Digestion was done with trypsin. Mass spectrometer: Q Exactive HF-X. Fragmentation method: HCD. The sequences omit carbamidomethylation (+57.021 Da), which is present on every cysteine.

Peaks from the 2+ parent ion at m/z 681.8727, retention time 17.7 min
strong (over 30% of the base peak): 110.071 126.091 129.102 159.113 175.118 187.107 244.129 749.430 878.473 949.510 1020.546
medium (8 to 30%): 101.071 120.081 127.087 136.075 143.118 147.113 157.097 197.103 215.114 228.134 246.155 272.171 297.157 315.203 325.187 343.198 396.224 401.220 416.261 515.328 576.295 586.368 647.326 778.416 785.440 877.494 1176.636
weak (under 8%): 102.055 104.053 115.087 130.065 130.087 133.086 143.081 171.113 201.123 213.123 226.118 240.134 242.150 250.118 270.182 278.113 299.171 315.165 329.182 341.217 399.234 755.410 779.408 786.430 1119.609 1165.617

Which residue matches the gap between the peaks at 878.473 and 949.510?
The difference is 71.037, which corresponds to alanine (A), residue mass 71.037.

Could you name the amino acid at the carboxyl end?
R = arginine.

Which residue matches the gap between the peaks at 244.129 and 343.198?
It works out to 99.069, which fits valine (V) (residue mass 99.068).

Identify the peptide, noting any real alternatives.
SVGVAAEYAVK[+42.0106]AR
Assignment confidence: 99%

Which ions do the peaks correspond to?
{"102.055": "imm(E)", "115.087": "internal-AA-CO", "126.091": "imm(K(ac)-NH3)", "129.102": "internal-VG-CO", "136.075": "imm(Y)", "143.081": "internal-AA", "143.118": "imm(K(ac))", "157.097": "internal-VG", "159.113": "a2", "171.113": "internal-VA", "175.118": "y1", "187.107": "b2", "226.118": "b3-H2O", "228.134": "internal-GVA", "242.150": "internal-K[+42.0106]A", "244.129": "b3", "246.155": "y2", "270.182": "internal-VK[+42.0106]", "299.171": "internal-GVAA", "315.203": "a4", "325.187": "b4-H2O", "341.217": "internal-AVK[+42.0106]", "343.198": "b4", "396.224": "b5-H2O", "399.234": "y3-NH3", "416.261": "y3", "515.328": "y4", "586.368": "y5", "749.430": "y6", "878.473": "y7", "949.510": "y8", "1020.546": "y9", "1119.609": "y10", "1176.636": "y11"}

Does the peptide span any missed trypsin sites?
No missed cleavages.